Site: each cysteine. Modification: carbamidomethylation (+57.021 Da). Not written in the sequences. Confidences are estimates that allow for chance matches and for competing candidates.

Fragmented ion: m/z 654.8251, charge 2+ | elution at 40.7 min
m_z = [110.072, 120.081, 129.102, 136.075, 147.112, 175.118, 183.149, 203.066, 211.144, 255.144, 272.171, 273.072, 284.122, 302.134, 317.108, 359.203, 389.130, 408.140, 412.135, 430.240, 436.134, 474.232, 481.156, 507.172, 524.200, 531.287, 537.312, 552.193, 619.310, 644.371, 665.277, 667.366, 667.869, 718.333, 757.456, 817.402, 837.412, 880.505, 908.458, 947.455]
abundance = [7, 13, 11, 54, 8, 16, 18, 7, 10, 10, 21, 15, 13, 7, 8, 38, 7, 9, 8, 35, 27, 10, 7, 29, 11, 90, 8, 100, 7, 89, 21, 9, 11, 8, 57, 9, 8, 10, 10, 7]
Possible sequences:
* DYDSALLQEVR (prob. 98%)
Modifications: none
Chemical formula: C56H89N15O21
Theoretical neutral mass: 1307.6357 Da
Error: -0.1 ppm
Bonds covered: 5 of 10
Precursor neutral mass: 1307.636 Da
Stretches of unproven order: D1-S4, Q8-V10
Identified fragments: 552.193: b5, 531.287: y4, 644.371: y5, 757.456: y6, 136.075: Y immonium, 665.277: b6, 175.118: y1, 524.200: a5, 203.066: int(DS), 481.156: b4

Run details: Sample details: material: salivary glands (mature females); extract: soluble protein, trypsin digest. The peptides come from proteins digested with trypsin. MS/MS acquired on Q Exactive Plus.